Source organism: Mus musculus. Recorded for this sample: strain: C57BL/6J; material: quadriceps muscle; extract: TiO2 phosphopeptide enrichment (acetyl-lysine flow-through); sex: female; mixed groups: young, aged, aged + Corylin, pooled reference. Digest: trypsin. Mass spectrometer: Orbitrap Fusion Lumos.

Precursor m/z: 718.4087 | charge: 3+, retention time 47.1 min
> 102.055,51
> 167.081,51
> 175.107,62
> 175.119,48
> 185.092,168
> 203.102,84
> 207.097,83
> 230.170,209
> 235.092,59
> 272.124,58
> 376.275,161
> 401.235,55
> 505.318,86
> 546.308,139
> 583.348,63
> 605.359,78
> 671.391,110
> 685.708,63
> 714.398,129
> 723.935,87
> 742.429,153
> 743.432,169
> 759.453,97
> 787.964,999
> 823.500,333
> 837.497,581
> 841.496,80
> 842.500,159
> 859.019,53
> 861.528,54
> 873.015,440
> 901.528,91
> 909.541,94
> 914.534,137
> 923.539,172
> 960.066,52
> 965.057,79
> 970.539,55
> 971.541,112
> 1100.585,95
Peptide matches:
#1 (tmt)-TTGGPAPVVRPAIAGVATTTS (confident, 99%)
Formula: C91[13C]4H162N25[15N]O30
Calculated mass: 2152.2055 Da
Matched intensity: 60%
Backbone bonds with an ion: 10 of 20
Source protein: Nascent polypeptide-associated complex subunit alpha, muscle-specific form (Naca, P70670)
Location: 540-560
Organism: Mus musculus
Ion assignments: [(175.107, "TT-CO internal"), (185.092, "TT-H2O internal"), (203.102, "TT internal"), (207.097, "y2"), (230.170, "intact tag"), (546.308, "b4"), (583.348, "b10 2+"), (714.398, "b6"), (723.935, "b13 2+"), (759.453, "b14 2+"), (787.964, "b15 2+"), (837.497, "b16 2+"), (873.015, "b17 2+"), (914.534, "b18-H2O 2+"), (923.539, "b18 2+"), (965.057, "b19-H2O 2+")]